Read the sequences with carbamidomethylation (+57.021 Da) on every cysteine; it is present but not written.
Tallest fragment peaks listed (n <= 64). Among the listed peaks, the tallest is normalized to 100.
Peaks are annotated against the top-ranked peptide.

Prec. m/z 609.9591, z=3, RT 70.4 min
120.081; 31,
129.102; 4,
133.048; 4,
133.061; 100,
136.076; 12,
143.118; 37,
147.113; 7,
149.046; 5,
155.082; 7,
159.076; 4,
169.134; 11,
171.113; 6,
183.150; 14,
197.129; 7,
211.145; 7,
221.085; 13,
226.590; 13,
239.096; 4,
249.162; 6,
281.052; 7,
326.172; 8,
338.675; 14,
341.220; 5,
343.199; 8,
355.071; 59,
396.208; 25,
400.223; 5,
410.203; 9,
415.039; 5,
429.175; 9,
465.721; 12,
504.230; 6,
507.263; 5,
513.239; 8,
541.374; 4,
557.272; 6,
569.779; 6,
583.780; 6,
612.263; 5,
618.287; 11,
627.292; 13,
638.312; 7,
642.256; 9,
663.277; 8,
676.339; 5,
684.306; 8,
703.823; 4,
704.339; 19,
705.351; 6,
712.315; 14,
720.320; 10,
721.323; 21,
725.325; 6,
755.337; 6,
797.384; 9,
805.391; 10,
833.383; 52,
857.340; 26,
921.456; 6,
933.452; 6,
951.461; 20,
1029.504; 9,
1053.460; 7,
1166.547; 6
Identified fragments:
ion	m/z
y_1	133.061
y_3	343.199
b_2	171.113
b_5	557.272
b_6	704.339
b_7	857.340
b_7^2	429.175
b_9	1053.460
b_10	1166.547
b_10^2	583.780
b_11^2	627.292
y_3-NH3	326.172
b_11-H2O^2	618.287
b_12-NH3^2	684.306
a_2	143.118
a_6	676.339
imm(F)	120.081
Best candidate: GIDRDFEPVLSMTPLN + an aluminium ion in place of three protons (+23.958 Da) (site open) (90%)
Species: Arabidopsis thaliana

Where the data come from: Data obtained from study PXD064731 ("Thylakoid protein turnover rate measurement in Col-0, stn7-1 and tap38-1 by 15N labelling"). Sampled organism(s): Arabidopsis thaliana. Sample conditions: strain: Col-0; genotype: wild type; treatment: 15N metabolic labelling. Digestion was done with trypsin. Mass spectrometer Orbitrap Exploris 240, fragmentation HCD.